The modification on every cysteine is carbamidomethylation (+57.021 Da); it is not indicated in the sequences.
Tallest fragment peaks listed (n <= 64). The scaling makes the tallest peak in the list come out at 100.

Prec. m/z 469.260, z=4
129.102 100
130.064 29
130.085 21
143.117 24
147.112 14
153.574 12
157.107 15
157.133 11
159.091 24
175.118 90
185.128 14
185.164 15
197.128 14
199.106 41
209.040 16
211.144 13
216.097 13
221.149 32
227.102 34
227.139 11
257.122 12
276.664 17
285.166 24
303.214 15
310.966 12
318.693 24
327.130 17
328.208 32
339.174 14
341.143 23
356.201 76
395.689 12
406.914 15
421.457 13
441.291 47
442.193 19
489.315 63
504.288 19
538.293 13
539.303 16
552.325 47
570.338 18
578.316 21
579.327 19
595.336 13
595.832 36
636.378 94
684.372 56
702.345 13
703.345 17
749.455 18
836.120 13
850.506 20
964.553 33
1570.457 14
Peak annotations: y1 +R at 175.118, y2 +K at 303.214, y4 +SV at 489.315, y5 +F at 636.378, y5^2+ at 318.693, y6 +I at 749.455, y7 +T at 850.506, y8 +N at 964.553, y10^2+ +PE at 595.832, b2 +RQ at 285.166, b3 +A at 356.201, b5 +IT at 570.338, b6 +N at 684.372, y1-H2O at 157.107, y9-H2O^2+ at 538.293, b3-NH3 at 339.174, b5-H2O at 552.325, b5-H2O^2+ at 276.664, a3 at 328.208, internal AI-CO at 157.133, internal AI at 185.128, internal PE-CO at 199.106, internal TN at 216.097, internal PE at 227.102, internal NPE at 341.143, internal TNPE at 442.193, internal PENTIF at 702.345
Potential peptides:
1. RQAITNPENTIFSVKR - 99%
Modified residues: none; Chemical formula: C81H136N26O25; Calculated mass: 1873.0170 Da; Source protein: Chaperone protein DnaK (dnaK, A0A0K2GDF1); Location: 56-71; Taxon: Nitrospira moscoviensis

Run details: Organism of origin: Nitrospira moscoviensis. Experimental condition: run type: fraction series; strain: M-1; genome: NZ_CP011801.1; material: cells; medium: NOB mineral salts medium with nitrite; setting: membrane bioreactor, steady state; extract: soluble protein fraction, high pH reversed-phase fractionated; fraction: high pH fraction 6. Digestion protease: trypsin. MS instrument: Q Exactive.